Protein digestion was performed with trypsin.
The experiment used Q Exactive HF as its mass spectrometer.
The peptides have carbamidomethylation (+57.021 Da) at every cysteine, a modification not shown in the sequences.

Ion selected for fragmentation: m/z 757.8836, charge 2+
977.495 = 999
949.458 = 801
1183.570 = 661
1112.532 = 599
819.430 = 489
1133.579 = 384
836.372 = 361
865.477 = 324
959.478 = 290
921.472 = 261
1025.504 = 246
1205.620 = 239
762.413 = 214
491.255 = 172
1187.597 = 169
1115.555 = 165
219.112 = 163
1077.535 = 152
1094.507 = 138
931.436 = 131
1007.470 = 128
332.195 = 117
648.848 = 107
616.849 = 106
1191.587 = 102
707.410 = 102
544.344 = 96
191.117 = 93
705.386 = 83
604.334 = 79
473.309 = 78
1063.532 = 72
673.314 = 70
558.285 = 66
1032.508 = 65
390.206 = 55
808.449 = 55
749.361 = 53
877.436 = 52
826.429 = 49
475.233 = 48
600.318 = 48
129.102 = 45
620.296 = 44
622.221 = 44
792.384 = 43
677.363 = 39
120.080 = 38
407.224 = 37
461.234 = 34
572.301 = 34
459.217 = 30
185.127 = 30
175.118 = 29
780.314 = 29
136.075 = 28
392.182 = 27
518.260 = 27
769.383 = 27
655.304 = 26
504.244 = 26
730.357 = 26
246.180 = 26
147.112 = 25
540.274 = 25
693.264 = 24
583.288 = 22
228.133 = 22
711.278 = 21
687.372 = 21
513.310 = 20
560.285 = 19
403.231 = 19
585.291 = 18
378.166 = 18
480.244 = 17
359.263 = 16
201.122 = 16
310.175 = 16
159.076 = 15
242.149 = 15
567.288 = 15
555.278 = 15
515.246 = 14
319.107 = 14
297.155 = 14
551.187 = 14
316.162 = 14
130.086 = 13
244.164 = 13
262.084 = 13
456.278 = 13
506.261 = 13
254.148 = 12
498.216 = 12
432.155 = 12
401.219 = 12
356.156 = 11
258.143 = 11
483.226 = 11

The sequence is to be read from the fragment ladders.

For precursor m/z 757.8836 and charge 2+: neutral mass 1513.753 Da.

The y series goes from the C-terminus, and its starting value is water plus a proton (19.018):
y1 147.112: +128.094 = K
y2 246.180: +99.068 = V
y3 359.263: +113.083 = L/I
y4 473.309: +114.046 = N
y5 544.344: +71.035 = A
y6 707.410: +163.066 = Y
y7 808.449: +101.039 = T
y8 865.477: +57.028 = G
y9 1025.504: +160.027 = C(+57.02)
y10 1112.532: +87.028 = S
y11 1183.570: +71.038 = A
Intact peptide (MH+) less the final y ion: 331.19 = a gap that this step does not resolve

b series, read from the N-terminus, starting from a proton (1.007):
b2 219.112: +218.105 = a gap consistent with A + F
b3 332.195: +113.083 = L/I
b4 403.231: +71.036 = A

These singly charged ions give only part of the sequence: [218.105]LASCGTYANLVK. Any L could be I.

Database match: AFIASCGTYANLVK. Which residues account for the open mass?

The gap of 218.105 is AF, calculated 218.106.
The peptide's calculated mass is 1513.760 Da.

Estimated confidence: very high, 99%
Ion assignments:
120.080  imm. F
129.102  y1-H2O
130.086  y1-NH3
136.075  imm. Y
147.112  y1
191.117  a2
219.112  b2
246.180  y2
319.107  ASC internal
332.195  b3
359.263  y3
403.231  b4
456.278  y4-NH3
473.309  y4
504.244  y9-H2O++
544.344  y5
583.288  y11-H2O++
707.410  y6
749.361  parent-NH3++
808.449  y7
865.477  y8
1025.504  y9
1112.532  y10
1183.570  y11